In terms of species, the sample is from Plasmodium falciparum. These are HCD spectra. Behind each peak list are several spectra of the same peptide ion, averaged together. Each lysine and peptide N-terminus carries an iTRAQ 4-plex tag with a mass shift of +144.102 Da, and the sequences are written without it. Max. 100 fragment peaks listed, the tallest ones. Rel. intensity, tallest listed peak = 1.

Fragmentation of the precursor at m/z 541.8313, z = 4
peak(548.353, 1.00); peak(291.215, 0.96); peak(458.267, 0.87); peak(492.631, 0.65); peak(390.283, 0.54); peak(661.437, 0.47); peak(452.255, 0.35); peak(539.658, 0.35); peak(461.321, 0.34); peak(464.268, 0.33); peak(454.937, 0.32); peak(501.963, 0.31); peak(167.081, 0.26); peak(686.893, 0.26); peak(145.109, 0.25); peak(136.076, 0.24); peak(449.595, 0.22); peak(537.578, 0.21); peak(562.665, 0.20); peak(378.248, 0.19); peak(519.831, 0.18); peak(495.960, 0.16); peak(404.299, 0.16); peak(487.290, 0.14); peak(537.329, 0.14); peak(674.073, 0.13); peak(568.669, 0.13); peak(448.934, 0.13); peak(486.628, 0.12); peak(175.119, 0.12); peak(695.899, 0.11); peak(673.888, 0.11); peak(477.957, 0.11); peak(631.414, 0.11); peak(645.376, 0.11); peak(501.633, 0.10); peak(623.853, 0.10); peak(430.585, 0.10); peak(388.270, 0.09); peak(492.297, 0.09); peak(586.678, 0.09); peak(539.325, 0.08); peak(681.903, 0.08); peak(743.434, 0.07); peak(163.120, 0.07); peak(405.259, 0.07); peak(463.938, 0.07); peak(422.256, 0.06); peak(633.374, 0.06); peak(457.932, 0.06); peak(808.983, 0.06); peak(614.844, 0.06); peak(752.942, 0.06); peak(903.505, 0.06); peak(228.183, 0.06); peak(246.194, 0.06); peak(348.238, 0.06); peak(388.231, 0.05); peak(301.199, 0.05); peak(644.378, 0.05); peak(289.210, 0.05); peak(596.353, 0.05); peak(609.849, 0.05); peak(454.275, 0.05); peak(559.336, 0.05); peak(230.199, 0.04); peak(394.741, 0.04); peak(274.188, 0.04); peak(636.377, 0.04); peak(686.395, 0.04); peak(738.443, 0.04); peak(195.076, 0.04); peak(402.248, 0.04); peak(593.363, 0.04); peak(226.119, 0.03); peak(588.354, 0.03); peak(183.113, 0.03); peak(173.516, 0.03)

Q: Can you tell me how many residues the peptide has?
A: 14 amino acid residues.

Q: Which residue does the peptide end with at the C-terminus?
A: K = lysine.

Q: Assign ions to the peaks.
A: y1 +K at 291.215, y2 +V at 390.283, y3 +A at 461.321, y4 +S at 548.353, y5 +L at 661.437, y9^2 at 631.414, y12^3 +KED at 593.363, y13^3 +E at 636.377, b4^2 at 394.741, b5 +D at 903.505, b5^2 at 452.255, b6^2 +K at 588.354, b7^2 +N at 645.376, b7^3 at 430.585, b8^2 +T at 695.899, b8^3 at 464.268, b9^3 +I at 501.963, b10^2 +L at 808.983, b10^3 at 539.658, b11^3 +S at 568.669, y1-NH3 at 274.188, b8-H2O^2 at 686.893, b9-H2O^2 at 743.434, a1 at 230.199, parent-H2O^4 at 537.329, parent-NH3^4 at 537.578, internal-DK at 388.231, internal-EK at 402.248, whole tag at 145.109

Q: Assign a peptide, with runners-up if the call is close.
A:
  IEKEDKNTILSAVK (0.99)

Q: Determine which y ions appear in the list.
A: y1, y2, y3, y4, y5, y9, y12 and y13.

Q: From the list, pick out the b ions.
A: b4, b5, b6, b7, b8, b9, b10 and b11.

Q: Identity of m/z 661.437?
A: For m/z 661.437, the assignment is y5: the last 5 residues (LSAVK), charge 1+.